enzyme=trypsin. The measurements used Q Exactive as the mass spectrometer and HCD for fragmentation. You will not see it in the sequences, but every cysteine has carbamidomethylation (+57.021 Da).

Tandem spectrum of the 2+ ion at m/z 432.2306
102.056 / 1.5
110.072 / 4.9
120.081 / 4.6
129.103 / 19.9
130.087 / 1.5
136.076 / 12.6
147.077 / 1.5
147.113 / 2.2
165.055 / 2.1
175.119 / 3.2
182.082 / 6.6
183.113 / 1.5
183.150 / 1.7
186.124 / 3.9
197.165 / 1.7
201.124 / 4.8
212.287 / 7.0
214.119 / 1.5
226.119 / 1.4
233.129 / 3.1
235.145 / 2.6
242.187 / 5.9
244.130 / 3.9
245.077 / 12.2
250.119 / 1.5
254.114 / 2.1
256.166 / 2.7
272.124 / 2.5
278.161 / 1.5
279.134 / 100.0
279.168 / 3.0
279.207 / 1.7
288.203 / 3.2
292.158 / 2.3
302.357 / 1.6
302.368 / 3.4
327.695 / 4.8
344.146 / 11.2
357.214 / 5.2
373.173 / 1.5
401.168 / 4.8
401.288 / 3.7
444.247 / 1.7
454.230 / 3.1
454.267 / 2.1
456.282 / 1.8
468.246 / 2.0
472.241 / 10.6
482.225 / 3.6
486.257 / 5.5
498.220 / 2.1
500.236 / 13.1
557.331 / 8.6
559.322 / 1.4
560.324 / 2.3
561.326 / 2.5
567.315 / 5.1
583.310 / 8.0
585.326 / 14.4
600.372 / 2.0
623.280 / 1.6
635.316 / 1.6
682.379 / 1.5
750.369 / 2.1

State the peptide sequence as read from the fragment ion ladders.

Neutral mass 862.447 Da (precursor m/z 432.2306, 2+).

The y series is read from the C-terminus and starts from water plus a proton (19.018):
y1 182.082: +163.064 = Y
y2 279.134: +97.052 = P
y ion 750.369: +471.235 = an unassigned stretch
Last y -> MH+ (whole peptide): 113.08 = L/I

b ions read from the N-terminal end; the starting point is a proton (1.007):
b2 242.187: +241.180 = tentatively K + L/I, order unknown
b3 357.214: +115.027 = D
b4 486.257: +129.043 = E
b5 585.326: +99.069 = V
b6 682.379: +97.053 = P
Going from the last b ion to the whole peptide (MH+ minus water): 163.06 = Y

Given the precursor mass, the b ion at 242.187 and the y ion at 750.369 break bonds that are 128.09 apart: K

It matches LKDEVPY, which is 862.444 Da by calculation. Telling L from I takes more than these masses.

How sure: 0.99
Labelled peaks: immonium E 102.06; immonium Y 136.08; y1 182.08; b2 242.19; internal KD 244.13; internal DE 245.08; y2 279.13; internal DEV 344.15; b3 357.21; internal KDE 373.17; b4-H2O 468.25; internal KDEV 472.24; b4 486.26; a5 557.33; b5-H2O 567.32; b5 585.33; b6 682.38; y6 750.37